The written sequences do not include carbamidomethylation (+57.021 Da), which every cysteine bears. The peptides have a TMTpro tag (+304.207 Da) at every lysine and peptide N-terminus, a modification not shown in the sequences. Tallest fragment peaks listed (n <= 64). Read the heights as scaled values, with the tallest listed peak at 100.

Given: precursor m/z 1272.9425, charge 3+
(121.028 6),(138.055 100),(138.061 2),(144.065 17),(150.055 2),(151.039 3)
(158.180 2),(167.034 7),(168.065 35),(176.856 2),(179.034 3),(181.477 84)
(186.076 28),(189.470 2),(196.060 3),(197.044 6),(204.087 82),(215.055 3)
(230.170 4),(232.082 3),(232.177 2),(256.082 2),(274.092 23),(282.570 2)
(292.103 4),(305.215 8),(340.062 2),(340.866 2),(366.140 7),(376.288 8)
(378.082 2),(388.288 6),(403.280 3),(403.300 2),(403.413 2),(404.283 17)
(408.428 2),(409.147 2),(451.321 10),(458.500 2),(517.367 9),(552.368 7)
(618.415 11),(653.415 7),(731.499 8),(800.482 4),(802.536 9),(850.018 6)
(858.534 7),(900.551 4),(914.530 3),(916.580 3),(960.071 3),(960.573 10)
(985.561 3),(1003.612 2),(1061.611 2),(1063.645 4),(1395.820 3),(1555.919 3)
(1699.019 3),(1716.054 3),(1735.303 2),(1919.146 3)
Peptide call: VLTLANFTTK, glycosylated (about 2101 Da of glycan, composition uncertain) - 90%
Precursor neutral mass: 3815.806 Da
Annotation:
(121.028 6) "n/a",(138.055 100) "oxonium HexNAc fragment",(138.061 2) "n/a",(144.065 17) "oxonium HexNAc fragment",(150.055 2) "n/a",(151.039 3) "n/a"
(158.180 2) "n/a",(167.034 7) "n/a",(168.065 35) "oxonium HexNAc-2H2O",(176.856 2) "n/a",(179.034 3) "n/a",(181.477 84) "n/a"
(186.076 28) "oxonium HexNAc-H2O",(189.470 2) "n/a",(196.060 3) "n/a",(197.044 6) "n/a",(204.087 82) "oxonium HexNAc",(215.055 3) "n/a"
(230.170 4) "n/a",(232.082 3) "n/a",(232.177 2) "n/a",(256.082 2) "n/a",(274.092 23) "oxonium NeuAc-H2O",(282.570 2) "n/a"
(292.103 4) "oxonium NeuAc",(305.215 8) "whole tag",(340.062 2) "n/a",(340.866 2) "n/a",(366.140 7) "oxonium HexHexNAc",(376.288 8) "a1"
(378.082 2) "n/a",(388.288 6) "n/a",(403.280 3) "n/a",(403.300 2) "n/a",(403.413 2) "n/a",(404.283 17) "b1"
(408.428 2) "n/a",(409.147 2) "n/a",(451.321 10) "y1",(458.500 2) "n/a",(517.367 9) "b2",(552.368 7) "y2"
(618.415 11) "b3",(653.415 7) "y3",(731.499 8) "b4",(800.482 4) "y4",(802.536 9) "b5",(850.018 6) "n/a"
(858.534 7) "Y0^2",(900.551 4) "n/a",(914.530 3) "y5",(916.580 3) "b6",(960.071 3) "Y1^2",(960.573 10) "n/a"
(985.561 3) "y6",(1003.612 2) "n/a",(1061.611 2) "Y2^2",(1063.645 4) "b7",(1395.820 3) "n/a",(1555.919 3) "n/a"
(1699.019 3) "n/a",(1716.054 3) "Y0",(1735.303 2) "n/a",(1919.146 3) "Y1"

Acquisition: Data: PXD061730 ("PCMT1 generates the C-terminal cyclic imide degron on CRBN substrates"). Species listed for the study: Homo sapiens and Mus musculus. The study tests whether the enzyme PCMT1 forms the C-terminal cyclic imide degron recognised by cereblon (CRBN), and how PCMT1 and CRBN regulate substrates such as GLUL and PPA1. The deposited runs are high-pH fractions of one TMT-multiplexed proteome of hippocampus from wild-type and Crbn knockout mice, with 4 mice per genotype. The sample: run type: fraction series; material: hippocampus; tmt channels: wild type and Crbn knockout mice (4 each); fraction: 4. Digestion of the proteins employed trypsin. The fragmentation method was HCD, and the measurements were made on Orbitrap Eclipse.